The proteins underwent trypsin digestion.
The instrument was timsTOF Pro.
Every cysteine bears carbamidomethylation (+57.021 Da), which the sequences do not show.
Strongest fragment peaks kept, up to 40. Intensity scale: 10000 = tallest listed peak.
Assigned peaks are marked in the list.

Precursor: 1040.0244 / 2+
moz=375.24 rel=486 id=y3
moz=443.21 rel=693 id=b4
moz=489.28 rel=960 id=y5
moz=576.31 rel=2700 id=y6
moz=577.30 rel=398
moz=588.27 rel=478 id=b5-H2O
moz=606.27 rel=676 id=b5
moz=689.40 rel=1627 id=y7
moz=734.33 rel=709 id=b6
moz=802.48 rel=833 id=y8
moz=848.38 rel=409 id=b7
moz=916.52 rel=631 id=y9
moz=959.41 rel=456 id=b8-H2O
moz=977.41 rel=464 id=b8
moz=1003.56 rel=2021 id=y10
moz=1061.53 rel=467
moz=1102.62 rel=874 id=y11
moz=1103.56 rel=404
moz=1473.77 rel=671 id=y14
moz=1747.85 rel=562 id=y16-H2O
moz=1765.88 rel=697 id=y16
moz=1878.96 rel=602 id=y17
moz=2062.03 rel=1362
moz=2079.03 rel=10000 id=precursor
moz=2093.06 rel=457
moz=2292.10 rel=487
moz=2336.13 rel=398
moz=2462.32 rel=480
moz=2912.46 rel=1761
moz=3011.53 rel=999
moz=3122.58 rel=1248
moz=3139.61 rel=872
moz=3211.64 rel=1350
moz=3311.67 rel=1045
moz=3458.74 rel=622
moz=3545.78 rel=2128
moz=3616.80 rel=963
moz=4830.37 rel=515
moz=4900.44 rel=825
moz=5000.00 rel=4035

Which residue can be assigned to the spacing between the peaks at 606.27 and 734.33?
A gap of 128.06 fits glutamine (Q), residue mass 128.06.

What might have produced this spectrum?
EAIEYQNEVSNLLSGGLSR
How sure: 99%

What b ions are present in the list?
b4, b5, b6, b7 and b8.

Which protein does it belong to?
Charged multivesicular body protein 6 (IZO911_LOCUS24167, A0A819EEL0, Adineta steineri), residues 137 to 155 (other genes whose proteins hold it: 3).

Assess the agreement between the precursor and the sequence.
Taking 1040.0213 as the calculated m/z, the error equals +3.0 ppm.